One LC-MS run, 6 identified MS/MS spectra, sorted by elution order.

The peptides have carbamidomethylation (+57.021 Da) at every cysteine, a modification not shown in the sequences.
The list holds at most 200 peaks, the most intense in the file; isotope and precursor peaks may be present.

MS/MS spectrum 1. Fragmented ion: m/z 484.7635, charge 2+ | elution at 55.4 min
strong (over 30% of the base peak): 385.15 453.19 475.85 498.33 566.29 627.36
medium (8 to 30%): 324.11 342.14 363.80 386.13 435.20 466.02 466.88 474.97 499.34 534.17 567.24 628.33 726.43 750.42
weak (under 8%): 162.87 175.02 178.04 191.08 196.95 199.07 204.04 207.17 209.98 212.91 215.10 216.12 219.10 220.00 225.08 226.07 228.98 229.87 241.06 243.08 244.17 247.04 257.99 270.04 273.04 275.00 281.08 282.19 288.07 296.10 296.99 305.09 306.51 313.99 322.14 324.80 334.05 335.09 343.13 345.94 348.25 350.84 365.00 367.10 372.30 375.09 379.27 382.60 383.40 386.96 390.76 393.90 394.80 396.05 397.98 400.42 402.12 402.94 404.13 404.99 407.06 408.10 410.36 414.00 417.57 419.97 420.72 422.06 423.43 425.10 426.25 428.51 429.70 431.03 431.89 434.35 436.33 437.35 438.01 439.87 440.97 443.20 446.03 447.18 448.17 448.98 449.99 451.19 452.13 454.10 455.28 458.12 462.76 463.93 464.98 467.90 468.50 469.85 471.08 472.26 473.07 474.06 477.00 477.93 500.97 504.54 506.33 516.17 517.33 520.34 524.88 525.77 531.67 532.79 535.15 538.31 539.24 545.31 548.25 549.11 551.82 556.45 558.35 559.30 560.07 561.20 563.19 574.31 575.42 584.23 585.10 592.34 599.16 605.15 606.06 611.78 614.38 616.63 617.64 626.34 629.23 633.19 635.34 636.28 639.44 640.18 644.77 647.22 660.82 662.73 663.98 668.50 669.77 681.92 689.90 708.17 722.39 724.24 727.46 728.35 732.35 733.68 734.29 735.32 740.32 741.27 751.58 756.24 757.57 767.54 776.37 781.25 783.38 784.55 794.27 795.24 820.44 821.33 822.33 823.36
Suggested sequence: AFDTVIFR
P(correct): 98%
Peak identities: y1+ = 175.02, a2+ = 191.08, b2+ = 219.10, y2-NH3+ = 305.09, y2+ = 322.14, b3+ = 334.05, y3+ or b4+ = 435.20, p-H2O++ = 475.85, b5+ or y4+ = 534.17, y5+ = 635.34, y5+ isotope = 636.28, b6+ = 647.22, y6+ = 750.42, y6+ isotope = 751.58, b7-H2O+ = 776.37

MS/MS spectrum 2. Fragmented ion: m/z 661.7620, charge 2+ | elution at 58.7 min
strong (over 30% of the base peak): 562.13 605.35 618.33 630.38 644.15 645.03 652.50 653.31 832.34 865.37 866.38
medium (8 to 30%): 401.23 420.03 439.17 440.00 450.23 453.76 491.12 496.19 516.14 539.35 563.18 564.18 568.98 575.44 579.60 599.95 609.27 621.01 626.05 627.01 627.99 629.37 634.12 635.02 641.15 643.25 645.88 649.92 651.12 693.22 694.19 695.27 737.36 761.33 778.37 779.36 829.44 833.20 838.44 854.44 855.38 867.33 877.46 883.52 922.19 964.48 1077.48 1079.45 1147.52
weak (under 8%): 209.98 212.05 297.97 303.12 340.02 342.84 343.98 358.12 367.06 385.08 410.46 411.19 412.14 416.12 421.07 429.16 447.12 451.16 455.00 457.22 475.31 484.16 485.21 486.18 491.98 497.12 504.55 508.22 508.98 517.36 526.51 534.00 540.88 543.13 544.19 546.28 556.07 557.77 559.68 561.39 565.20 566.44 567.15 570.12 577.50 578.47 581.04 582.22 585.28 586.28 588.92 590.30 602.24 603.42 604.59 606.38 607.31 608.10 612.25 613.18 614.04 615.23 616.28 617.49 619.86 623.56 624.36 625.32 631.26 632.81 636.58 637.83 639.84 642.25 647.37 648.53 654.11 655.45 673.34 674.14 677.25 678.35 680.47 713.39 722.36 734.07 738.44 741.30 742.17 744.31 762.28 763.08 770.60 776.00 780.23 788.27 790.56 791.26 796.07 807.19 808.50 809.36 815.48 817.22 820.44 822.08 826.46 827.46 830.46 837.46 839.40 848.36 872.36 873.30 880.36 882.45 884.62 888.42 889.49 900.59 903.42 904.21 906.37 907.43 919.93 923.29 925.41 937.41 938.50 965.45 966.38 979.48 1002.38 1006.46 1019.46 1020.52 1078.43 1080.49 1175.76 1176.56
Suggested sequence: [Acetyl]-MDMAAMNDPER
P(correct): 99%
Peak identities: y3+ = 401.23, b3+ = 420.03, b4+ = 491.12, b4+ isotope = 491.98, y4+ = 516.14, b5-H2O+ = 544.19, b5+ = 562.13, b5+ isotope = 563.18, y10++ = 575.44, y5-H2O+ = 612.25, y5+ = 630.38, y5+ isotope = 631.26, p-H2O++ = 652.50, b6+ = 693.22, b6+ isotope = 694.19, y6+ = 761.33, y6+ isotope = 762.28, b7+ = 807.19, y7+ = 832.34, y7+ isotope = 833.20, y8+ = 903.42, b8+ = 922.19, b8+ isotope = 923.29

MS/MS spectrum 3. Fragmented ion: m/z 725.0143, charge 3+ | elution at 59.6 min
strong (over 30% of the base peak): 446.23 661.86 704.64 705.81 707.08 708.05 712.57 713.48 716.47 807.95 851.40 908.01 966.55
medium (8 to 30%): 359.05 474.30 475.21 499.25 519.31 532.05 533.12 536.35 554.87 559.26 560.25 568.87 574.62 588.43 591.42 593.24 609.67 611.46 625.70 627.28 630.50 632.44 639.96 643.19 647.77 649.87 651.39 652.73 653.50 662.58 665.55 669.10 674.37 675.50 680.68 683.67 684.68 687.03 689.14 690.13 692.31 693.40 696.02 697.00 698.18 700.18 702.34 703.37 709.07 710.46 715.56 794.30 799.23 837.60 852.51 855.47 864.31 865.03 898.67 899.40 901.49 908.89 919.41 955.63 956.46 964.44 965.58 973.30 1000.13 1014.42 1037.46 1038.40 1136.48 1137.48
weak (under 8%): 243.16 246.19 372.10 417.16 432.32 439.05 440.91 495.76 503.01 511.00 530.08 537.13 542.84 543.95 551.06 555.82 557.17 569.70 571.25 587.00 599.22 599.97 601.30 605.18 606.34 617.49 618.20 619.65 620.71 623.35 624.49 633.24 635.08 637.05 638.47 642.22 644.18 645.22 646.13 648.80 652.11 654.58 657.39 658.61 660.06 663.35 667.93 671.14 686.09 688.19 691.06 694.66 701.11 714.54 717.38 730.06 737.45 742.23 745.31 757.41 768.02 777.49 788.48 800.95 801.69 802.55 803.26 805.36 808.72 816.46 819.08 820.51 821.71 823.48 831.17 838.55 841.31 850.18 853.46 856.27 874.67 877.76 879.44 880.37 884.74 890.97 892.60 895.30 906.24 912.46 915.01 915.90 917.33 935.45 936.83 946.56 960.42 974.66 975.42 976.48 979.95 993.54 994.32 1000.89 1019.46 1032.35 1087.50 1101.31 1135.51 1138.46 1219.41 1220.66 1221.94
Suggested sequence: LEEQAEHGGGGAWEYLSLAR
P(correct): 99%
Peak identities: b2+ = 243.16, y2+ = 246.19, y3+ = 359.05, b3+ = 372.10, y4+ = 446.23, b11++ = 533.12, y5+ = 559.26, b12++ = 568.87, b5+ = 571.25, b13++ = 661.86, y13++ = 669.10, b6+ = 700.18, b15++ = 807.95, y16++ = 837.60, y7+ = 851.40, y7+ isotope = 852.51, b16++ = 864.31, y17++ = 901.49, b17++ = 908.01, b18++ = 964.44, b19++ = 1000.13, y8+ = 1037.46, y8+ isotope = 1038.40, b12+ = 1136.48, b12+ isotope = 1137.48

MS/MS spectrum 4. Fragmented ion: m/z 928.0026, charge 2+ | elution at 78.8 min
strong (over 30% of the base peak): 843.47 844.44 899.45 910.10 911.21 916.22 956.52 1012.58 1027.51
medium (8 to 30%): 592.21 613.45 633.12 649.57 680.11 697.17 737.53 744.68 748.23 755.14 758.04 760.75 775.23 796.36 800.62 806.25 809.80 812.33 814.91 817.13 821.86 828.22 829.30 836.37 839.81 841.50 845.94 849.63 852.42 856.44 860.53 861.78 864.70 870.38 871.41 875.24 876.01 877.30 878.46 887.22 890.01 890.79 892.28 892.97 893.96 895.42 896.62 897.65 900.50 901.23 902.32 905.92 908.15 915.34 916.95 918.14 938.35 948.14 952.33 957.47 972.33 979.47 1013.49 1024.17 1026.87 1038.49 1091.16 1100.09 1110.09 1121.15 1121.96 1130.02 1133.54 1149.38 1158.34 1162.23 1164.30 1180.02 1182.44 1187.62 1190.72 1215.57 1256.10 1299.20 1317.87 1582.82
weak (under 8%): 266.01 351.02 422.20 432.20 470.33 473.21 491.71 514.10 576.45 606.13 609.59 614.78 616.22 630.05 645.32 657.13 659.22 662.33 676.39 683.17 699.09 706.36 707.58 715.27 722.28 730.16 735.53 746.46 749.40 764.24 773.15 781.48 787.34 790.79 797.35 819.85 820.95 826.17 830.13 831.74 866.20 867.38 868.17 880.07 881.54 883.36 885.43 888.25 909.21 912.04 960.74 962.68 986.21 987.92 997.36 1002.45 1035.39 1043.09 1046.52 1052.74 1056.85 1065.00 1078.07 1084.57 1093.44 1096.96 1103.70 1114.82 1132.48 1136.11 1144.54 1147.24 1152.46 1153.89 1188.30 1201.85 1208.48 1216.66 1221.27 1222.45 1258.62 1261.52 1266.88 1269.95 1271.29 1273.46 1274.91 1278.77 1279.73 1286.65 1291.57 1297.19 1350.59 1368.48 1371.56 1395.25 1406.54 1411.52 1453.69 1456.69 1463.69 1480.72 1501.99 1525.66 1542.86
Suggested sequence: AVQVLEGMAIPIELTDR
P(correct): 99%
Peak identities: y5-NH3+ = 616.22, y6+ = 746.46, y7+ = 843.47, y7+ isotope = 844.44, b9+ = 899.45, b9+ isotope = 900.50, y8+ = 956.52, y8+ isotope = 957.47, b10+ = 1012.58, b10+ isotope = 1013.49, y9+ = 1027.51, y11+ = 1215.57, y11+ isotope = 1216.66

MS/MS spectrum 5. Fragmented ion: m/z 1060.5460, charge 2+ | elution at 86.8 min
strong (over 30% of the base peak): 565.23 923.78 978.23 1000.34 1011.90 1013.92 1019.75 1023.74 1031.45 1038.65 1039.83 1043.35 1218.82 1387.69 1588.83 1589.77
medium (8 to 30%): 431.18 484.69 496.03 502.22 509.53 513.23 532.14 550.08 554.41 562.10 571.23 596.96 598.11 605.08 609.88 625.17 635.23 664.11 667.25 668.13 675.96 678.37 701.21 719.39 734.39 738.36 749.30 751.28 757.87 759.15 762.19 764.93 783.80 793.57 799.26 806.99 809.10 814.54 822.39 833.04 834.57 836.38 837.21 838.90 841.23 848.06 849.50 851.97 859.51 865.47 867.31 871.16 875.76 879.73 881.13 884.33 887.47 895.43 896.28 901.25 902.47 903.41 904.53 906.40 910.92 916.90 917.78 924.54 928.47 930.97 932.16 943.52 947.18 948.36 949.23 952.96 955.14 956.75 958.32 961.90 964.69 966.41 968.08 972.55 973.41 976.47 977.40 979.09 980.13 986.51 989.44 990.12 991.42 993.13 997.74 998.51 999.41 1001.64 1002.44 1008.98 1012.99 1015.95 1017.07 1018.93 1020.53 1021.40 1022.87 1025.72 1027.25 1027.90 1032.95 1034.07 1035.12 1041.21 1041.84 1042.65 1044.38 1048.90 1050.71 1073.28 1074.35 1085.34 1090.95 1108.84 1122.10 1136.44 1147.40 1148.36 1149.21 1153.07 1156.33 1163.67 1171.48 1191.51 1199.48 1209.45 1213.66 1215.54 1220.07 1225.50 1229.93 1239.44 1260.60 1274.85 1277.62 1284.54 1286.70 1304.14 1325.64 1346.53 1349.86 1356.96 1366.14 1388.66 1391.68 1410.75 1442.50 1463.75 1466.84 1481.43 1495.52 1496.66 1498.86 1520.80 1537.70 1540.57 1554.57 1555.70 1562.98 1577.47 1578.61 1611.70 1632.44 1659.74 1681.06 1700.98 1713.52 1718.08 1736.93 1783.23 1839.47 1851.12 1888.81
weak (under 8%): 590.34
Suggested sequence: TSASGQPTLEELLDIYNIR
P(correct): 90%
Peak identities: b6+ = 532.14, y4+ = 565.23, y5+ = 678.37, y6+ = 793.57, y7+ = 906.40, b10+ = 972.55, y8+ = 1019.75, y10+ = 1277.62, b15+ = 1555.70, y13+ = 1588.83, y13+ isotope = 1589.77

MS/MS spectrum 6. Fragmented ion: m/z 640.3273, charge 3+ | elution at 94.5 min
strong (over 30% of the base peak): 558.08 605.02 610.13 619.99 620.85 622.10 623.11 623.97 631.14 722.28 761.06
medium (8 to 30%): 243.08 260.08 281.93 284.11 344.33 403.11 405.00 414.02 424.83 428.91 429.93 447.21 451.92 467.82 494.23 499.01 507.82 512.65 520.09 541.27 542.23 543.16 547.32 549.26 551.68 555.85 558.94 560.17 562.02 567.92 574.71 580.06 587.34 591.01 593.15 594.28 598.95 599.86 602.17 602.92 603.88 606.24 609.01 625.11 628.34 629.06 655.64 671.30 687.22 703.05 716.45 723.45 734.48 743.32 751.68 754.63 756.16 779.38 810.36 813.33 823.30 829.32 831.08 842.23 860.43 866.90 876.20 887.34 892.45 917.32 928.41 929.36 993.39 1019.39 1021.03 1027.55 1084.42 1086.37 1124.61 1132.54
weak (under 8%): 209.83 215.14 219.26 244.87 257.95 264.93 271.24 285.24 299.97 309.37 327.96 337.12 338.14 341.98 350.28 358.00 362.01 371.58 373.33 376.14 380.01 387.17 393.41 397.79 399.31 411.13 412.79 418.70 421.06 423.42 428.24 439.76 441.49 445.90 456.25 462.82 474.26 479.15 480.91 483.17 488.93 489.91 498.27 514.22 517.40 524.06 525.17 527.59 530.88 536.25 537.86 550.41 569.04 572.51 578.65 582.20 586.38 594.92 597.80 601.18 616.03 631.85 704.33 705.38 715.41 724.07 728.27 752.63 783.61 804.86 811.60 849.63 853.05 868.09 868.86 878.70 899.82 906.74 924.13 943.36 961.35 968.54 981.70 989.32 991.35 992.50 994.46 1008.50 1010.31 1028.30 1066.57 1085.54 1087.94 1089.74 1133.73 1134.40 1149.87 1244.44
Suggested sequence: GELVSDDLVVGIIDEAM[Oxidation]K
P(correct): 90%
Peak identities: b4+ = 399.31, y4+ = 494.23, b6+ = 601.18, b7+ = 716.45, y6+ = 722.28, y6+ isotope = 723.45, y14++ = 761.06, y15++ = 810.36, b16++ = 813.33, b8+ = 829.32, y16++ = 866.90, y8+ = 892.45, b9+ = 928.41, b9+ isotope = 929.36, b10+ = 1027.55, b11+ = 1084.42, b11+ isotope = 1085.54

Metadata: The proteins had been digested by trypsin. The experiment used CID for fragmentation. The fragment scans are low resolution (about ±0.5 m/z).